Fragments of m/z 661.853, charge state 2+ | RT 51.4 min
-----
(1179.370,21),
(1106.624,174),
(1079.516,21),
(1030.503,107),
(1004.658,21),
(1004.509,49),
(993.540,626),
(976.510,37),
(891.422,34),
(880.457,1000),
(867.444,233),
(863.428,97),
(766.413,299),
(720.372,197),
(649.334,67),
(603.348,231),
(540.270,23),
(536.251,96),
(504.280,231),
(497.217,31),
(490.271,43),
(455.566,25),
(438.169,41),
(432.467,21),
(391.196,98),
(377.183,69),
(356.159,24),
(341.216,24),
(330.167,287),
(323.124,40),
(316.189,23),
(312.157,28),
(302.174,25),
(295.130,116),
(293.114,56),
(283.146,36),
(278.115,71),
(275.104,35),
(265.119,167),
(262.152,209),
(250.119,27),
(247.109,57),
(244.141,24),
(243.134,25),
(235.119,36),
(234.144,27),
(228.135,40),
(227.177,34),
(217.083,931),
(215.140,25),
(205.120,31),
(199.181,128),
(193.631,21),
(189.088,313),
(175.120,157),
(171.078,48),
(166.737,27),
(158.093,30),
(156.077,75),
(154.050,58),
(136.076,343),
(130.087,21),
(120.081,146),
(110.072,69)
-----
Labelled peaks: y_1 (175.120) | y_2 (262.152) | y_3 (391.196) | y_4 (504.280) | y_5 (603.348) | y_6 (766.413) | y_7 (880.457) | y_8 (993.540) | y_9 (1106.624) | b_2 (217.083) | b_3 (330.167) | y_1-NH3 (158.093) | y_2-H2O (244.141) | y_7-NH3 (863.428) | y_8-NH3 (976.510) | b_3-H2O (312.157) | b_5-NH3 (540.270) | a_2 (189.088) | internal II-CO (199.181) | internal EI-CO (215.140) | internal II (227.177) | internal IN (228.135) | internal EI (243.134) | internal NY-CO (250.119) | internal NY (278.115) | internal NYV (377.183) | internal INYV (490.271) | imm Y (136.076)
Candidates: {"SEIINYVLESR": "99%"}
Calculated mass: 1321.6878 Da | Cleavages seen: 9 of 10 | Protein's organism: Homo sapiens | Order taken from the database: S1-E2

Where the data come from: Sample species: Homo sapiens. Experimental condition: clinical group: histologically normal; time: adult; material: heart; extract: basic reversed-phase peptide fractionation; method: basic reversed-phase fractionation, LTQ Orbitrap Velos; fraction: 26. Fragmentation: HCD.